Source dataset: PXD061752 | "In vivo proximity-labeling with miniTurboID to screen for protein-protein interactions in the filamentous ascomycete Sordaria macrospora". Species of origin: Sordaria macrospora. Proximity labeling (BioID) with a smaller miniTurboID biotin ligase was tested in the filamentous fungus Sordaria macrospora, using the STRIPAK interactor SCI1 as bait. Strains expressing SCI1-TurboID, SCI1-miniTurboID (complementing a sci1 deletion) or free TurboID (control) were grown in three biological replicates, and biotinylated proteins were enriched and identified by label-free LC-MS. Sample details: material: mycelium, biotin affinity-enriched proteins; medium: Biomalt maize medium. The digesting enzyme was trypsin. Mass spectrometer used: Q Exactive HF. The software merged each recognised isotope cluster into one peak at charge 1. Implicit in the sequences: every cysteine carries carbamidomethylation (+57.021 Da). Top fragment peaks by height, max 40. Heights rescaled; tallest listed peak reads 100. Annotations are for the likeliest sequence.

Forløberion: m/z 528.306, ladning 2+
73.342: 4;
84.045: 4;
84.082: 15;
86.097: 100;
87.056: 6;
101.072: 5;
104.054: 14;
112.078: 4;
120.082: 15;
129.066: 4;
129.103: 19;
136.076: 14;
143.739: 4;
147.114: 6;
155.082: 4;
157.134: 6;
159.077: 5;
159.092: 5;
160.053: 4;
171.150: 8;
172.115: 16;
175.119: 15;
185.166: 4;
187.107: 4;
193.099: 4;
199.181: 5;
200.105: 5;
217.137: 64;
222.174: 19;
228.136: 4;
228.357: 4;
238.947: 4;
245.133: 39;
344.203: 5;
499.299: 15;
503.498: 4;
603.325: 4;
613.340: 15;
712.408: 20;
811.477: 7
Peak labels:
86.097: immonium L/I
217.137: a2
245.133: b2
712.408: y6
613.340: y5
499.299: y4
175.119: y1
104.054: immonium M
811.477: y7
87.056: immonium N
101.072: immonium Q
344.203: b3
84.045: immonium Q-17
228.136: int VQ
Possible sequences:
1. MLVVNPVQR [confident]
Modified residues: none | Elemental formula: C46H82N14O12S | Theoretical neutral mass: 1054.5957 Da | Explained intensity: 62% | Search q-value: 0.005 | Organism: Sordaria macrospora | Neutral mass: 1054.597 Da